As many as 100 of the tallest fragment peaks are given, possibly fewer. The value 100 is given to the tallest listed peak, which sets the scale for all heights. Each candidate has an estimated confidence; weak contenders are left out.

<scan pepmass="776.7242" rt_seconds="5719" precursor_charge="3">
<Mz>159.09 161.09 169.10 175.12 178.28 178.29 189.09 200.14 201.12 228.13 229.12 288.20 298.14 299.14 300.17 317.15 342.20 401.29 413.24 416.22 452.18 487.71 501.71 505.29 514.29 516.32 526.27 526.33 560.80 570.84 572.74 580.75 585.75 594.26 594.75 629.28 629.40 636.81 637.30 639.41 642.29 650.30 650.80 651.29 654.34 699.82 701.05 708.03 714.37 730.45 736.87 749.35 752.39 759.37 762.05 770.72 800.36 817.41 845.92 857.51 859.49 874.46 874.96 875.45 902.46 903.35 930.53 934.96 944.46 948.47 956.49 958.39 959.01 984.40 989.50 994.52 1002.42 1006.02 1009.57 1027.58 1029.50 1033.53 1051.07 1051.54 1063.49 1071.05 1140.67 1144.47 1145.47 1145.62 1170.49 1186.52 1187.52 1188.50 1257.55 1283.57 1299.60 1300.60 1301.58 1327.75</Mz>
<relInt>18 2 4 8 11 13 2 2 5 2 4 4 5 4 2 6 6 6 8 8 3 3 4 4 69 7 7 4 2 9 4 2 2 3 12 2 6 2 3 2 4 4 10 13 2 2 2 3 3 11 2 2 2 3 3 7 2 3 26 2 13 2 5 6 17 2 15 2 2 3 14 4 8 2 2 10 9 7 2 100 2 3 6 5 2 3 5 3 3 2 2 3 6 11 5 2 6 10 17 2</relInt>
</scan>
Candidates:
* STQVYGQDVWLPAETLDLIR plus an aluminium ion in place of three protons (+23.958 Da), site not determined 90%
From protein: Isocitrate dehydrogenase [NADP] (icd, P08200)
Position in protein: 74-93
Neutral mass: 2327.151 Da
Ions assigned: Imm-W (159.09), a2 (161.09), internal-PA (169.10), y1 (175.12), b2 (189.09), internal-QV-CO (200.14), internal-LD-CO (201.12), internal-QV (228.13), internal-LD (229.12), y2 (288.20), internal-PAE (298.14), b3-H2O (299.14), internal-WL (300.17), b3 (317.15), internal-LDL (342.20), y3 (401.29), b4 (416.22), y9-H2O++ (505.29), y9++ (514.29), y4 (516.32), y10++ (570.84), y5 (629.40), y6 (730.45), p-H2O+++ (770.72), y7 (859.49), y15++ (875.45), b8 (903.35), y8 (930.53), b9-H2O (984.40), b9 (1002.42), y9-H2O (1009.57), y9 (1027.58), y10 (1140.67), b10-H2O (1170.49), b10 (1188.50), b11-H2O (1283.57), b11 (1301.58)

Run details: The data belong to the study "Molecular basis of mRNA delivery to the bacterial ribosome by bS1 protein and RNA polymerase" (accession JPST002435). The biological material was derived from Escherichia coli. Sample details: fraction: peptide SEC fraction 8. Proteolysis was carried out with trypsin. Precursors were fragmented using HCD; instrument: Orbitrap Fusion Lumos.